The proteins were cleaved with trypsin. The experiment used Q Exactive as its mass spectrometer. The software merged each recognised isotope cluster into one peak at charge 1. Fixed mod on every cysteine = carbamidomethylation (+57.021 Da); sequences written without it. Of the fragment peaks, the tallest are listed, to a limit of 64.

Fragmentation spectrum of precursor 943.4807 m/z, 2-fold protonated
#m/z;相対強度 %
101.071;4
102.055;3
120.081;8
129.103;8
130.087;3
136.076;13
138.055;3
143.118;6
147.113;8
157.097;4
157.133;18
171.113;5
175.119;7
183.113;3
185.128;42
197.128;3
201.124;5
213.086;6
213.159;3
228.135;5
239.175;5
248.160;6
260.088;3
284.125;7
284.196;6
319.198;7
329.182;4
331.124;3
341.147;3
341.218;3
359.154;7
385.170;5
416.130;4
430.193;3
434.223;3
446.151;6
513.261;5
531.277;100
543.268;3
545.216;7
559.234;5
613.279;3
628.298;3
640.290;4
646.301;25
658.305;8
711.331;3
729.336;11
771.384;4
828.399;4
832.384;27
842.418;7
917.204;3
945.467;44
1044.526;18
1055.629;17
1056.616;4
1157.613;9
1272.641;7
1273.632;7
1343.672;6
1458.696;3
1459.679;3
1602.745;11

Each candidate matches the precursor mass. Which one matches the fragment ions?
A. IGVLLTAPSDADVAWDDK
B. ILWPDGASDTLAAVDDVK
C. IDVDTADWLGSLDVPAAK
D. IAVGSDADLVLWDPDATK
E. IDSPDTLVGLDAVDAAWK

D. Matched fragment ions of the b and y series: 2 for A, 1 for B, 1 for C, 20 for D and 1 for E.

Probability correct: 99%
Fragment assignments: y1-H2O 129.103 | y1-NH3 130.087 | int(AV-CO) 143.118 | y1 147.113 | int(VG) 157.097 | a2 157.133 | int(AV) 171.113 | b2 185.128 | int(DP) 213.086 | int(LV) 213.159 | int(AVG) 228.135 | y2 248.160 | int(GSD) 260.088 | int(PDA) 284.125 | b3 284.196 | y3 319.198 | int(GSDA) 331.124 | b4 341.218 | int(VGSD) 359.154 | int(PDAT) 385.170 | y4 434.223 | y5-H2O 513.261 | y5 531.277 | b6 543.268 | y6-H2O 628.298 | y6 646.301 | b8-H2O 711.331 | b8 729.336 | y7 832.384 | b9 842.418 | y8 945.467 | y9 1044.526 | y10 1157.613 | y11 1272.641 | y12 1343.672 | y13 1458.696 | y15 1602.745